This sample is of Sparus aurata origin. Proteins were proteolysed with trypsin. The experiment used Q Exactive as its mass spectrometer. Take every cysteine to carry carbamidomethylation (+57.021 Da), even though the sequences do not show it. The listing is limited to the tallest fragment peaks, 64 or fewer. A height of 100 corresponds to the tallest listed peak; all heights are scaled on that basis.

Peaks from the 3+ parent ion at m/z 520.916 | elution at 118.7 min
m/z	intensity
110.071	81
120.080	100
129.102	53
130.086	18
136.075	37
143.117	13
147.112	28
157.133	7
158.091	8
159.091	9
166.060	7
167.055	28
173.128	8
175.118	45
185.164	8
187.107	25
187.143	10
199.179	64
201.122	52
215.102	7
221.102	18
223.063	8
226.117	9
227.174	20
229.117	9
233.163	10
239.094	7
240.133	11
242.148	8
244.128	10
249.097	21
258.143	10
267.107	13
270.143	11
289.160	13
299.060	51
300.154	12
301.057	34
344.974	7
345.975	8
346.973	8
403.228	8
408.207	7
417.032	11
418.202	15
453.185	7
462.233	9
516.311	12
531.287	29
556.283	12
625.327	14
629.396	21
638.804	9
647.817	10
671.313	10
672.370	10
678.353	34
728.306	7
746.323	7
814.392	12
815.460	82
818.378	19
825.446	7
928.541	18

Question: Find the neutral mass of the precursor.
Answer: The value is 1559.726 Da, the product of (m/z − 1.00728) and 3.

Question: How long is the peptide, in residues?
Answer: Peptide length = 13 residues.

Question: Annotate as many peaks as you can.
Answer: 175.118: y1, 289.160: y3, 418.202: y4, 531.287: y5, 678.353: y6, 408.207: y7(2+), 647.817: y11(2+), 267.107: b2, 746.323: b6, 158.091: y1-NH3, 249.097: b2-H2O, 453.185: b4-H2O, 728.306: b6-H2O, 300.154: int. IEG, 110.071: imm. H, 120.080: imm. F

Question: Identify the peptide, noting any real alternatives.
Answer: EHGFFQHFIEGGR, probability 0.99
Apparently also in the isolation window: LLGELLLDR, charge 2, m/z 521.32; its peaks: 227.174: b2, 403.228: y3, 516.311: y4, 629.396: y5, 815.460: y7, 928.541: y8